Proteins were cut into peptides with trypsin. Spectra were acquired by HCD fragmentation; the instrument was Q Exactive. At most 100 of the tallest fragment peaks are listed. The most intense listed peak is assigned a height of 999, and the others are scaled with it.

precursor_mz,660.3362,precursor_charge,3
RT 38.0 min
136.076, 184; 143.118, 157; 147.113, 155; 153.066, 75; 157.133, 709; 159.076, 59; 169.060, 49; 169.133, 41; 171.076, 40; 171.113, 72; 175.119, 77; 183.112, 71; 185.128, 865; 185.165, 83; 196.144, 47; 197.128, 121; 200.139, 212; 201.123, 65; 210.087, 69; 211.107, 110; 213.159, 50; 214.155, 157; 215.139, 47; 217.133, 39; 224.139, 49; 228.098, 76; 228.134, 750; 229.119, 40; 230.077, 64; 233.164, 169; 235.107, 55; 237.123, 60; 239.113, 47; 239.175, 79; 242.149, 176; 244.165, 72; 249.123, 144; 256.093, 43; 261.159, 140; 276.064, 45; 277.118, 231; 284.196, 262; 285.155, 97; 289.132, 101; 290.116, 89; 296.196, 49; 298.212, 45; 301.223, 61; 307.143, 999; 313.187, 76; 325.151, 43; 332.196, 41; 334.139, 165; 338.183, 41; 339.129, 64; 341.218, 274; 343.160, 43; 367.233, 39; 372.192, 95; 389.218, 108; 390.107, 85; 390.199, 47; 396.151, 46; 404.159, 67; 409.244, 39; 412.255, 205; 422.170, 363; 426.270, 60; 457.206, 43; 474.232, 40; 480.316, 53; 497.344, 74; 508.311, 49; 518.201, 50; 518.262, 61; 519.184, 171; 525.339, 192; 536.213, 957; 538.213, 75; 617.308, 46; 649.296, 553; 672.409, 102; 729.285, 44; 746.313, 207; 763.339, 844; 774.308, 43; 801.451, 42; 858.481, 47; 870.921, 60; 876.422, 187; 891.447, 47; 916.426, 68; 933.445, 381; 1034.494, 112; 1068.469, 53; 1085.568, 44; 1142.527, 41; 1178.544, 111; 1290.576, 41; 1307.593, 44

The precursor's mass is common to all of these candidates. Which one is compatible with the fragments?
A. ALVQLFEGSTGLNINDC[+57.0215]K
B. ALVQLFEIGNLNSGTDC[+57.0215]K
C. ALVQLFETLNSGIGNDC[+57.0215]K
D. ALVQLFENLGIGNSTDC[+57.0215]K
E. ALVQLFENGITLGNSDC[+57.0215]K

A, namely ALVQLFEGSTGLNINDC[+57.0215]K. b and y ions matched to peaks: 18 for A, 12 for B, 13 for C, 11 for D and 11 for E.

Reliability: high
Interpreted peaks:
307.14,y2+
536.21,y4+
185.13,b2+
763.34,y6+
228.13,int(VQ)
157.13,a2+
649.30,y5+
933.45,y8+
422.17,y3+
341.22,int(LVQ)
284.20,b3+
277.12,int(FE)
200.14,int(VQ-CO)
746.31,y6-NH3+
412.26,b4+
525.34,b5+
876.42,y7+
242.15,int(QL)
519.18,y4-NH3+
233.16,int(LF-CO)
334.14,int(FEG)
214.16,int(QL-CO)
143.12,int(GL-CO)
147.11,y1+
249.12,int(FE-CO)
261.16,int(LF)
1034.49,y9+
1178.54,y11+
389.22,int(QLF)
672.41,b6+
289.13,y2-H2O+
285.16,int(GLN)
372.19,int(LFE-H2O)
290.12,y2-NH3+
390.11,int(NDC[+57.0215])
185.17,int(LV-CO)
497.34,a5+
171.11,int(GL)
916.43,y8-NH3+
404.16,y3-H2O+
230.08,int(ND)
518.26,int(QLFE)
159.08,int(TG)
518.20,y4-H2O+
213.16,int(LV)
508.31,b5-NH3+
390.20,int(LFE)
276.06,int(DC[+57.0215])
1307.59,y12+
1085.57,b11-H2O+
457.21,int(NIND)
343.16,int(IND)
325.15,y5++
801.45,b7+